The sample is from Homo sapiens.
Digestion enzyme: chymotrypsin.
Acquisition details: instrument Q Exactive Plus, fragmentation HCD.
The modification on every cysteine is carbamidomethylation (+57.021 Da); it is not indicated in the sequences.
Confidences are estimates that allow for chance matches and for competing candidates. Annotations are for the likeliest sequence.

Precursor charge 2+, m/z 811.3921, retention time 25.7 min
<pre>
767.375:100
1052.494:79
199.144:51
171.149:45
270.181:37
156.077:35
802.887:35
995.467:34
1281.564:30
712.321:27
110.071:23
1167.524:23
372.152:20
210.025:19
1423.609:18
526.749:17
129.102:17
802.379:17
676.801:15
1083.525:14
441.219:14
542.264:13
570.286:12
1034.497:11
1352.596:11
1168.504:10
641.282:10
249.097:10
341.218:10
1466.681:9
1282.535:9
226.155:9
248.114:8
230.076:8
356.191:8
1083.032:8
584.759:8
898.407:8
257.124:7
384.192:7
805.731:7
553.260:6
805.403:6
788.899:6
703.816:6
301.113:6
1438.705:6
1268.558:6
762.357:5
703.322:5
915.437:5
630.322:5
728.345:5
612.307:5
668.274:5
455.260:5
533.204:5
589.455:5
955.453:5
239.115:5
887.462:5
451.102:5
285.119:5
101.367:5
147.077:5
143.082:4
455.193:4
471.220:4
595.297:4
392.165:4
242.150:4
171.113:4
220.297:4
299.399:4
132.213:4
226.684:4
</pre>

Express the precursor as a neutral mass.
Taking the proton mass 1.00728 off the m/z and then multiplying by 2 gives 1620.770 Da.

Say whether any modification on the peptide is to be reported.
Modifications to report: none.

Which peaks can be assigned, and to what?
110.07: imm. H
143.08: int AA
156.08: y1
171.11: int VA
171.15: a2
199.14: b2
230.08: int ND
242.15: int VAA
257.12: int AAN
270.18: b3
285.12: y2
301.11: int AND
341.22: b4
356.19: int VAAN
372.15: int AAND
441.22: y3
455.26: b5
526.75: y9++
542.26: y4
553.26: b6-NH3
570.29: b6
612.31: int PQTRE
641.28: y11++
676.80: y12++
703.32: y13-H2O++
703.82: y13-NH3++
712.32: y13++
767.38: y6
802.38: p-H2O++
898.41: y7
995.47: y8
1052.49: y9
1167.52: y10
1281.56: y11
1352.60: y12

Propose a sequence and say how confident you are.
  VVAANDGPMPQTREH, very strong

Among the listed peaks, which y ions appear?
y1, y2, y3, y4, y6, y7, y8, y9, y10, y11, y12 and y13.

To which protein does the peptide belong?
Elongation factor Tu, mitochondrial (TUFM, P49411), residues 153 to 167.